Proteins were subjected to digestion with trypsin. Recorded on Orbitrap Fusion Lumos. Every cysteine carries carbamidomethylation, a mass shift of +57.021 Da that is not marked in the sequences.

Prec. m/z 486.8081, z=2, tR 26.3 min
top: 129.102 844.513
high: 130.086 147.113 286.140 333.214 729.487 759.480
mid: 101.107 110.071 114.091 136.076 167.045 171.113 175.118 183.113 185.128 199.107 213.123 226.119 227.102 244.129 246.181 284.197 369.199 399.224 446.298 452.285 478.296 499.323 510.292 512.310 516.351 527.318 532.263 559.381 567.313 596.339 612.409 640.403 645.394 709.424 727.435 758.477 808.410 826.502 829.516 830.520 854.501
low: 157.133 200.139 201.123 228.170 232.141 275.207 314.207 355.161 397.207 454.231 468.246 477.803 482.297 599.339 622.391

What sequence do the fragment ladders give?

Precursor record: m/z 486.8081 | charge 2+ | neutral mass 971.602 Da.

y series read C-terminus first; origin at water plus a proton (19.018):
y1 147.113: +128.095 = K
y2 246.181: +99.068 = V
y3 333.214: +87.033 = S
y4 446.298: +113.084 = L/I
y5 559.381: +113.083 = L/I
y7 729.487: +170.106 = a gap that could be A + V, or G + L/I
y8 844.513: +115.026 = D
Between the last y ion and the whole peptide (MH+): 128.10 = K

The b ions, taken from the N-terminus, build up from a proton (1.007):
b2 244.129: +243.122 = a gap that could be D + K, or R + S
b? 527.318: +283.189 = residues left unassigned
b? 640.403: +113.085 = L/I
b? 727.435: +87.032 = S
b? 826.502: +99.067 = V
Subtract the last b ion from the whole peptide (MH+, less water): 128.10 = K

Result: KD[170.106]LLSVK, incomplete where a mass is shown. Mass does not tell L from I, so L stands for either.

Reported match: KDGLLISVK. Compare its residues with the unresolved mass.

The gap of 170.106 is GL, calculated 170.106.
The peptide's calculated mass is 971.602 Da.

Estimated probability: 99%
Peak labels: y1 (147.113), y2 (246.181), y3 (333.214), y4 (446.298), y5 (559.381), y7 (729.487), y8 (844.513), b2 (244.129), b5 (527.318), b6 (640.403), b7 (727.435), b8 (826.502), y1-H2O (129.102), y1-NH3 (130.086), y2-H2O (228.170), b2-H2O (226.119), b2-NH3 (227.102), b4-NH3 (397.207), b4-NH3 2+ (199.107), b5-NH3 (510.292), b6-H2O (622.391), b7-H2O (709.424), a1 (101.107), a5 (499.323), a6 (612.409), precursor-H2O 2+ (477.803), precursor-NH3 2+ (478.296), GL internal (171.113), IS-H2O internal (183.113), IS internal (201.123), GLL internal (284.197), DGL internal (286.140), LIS internal (314.207), DGLL internal (399.224)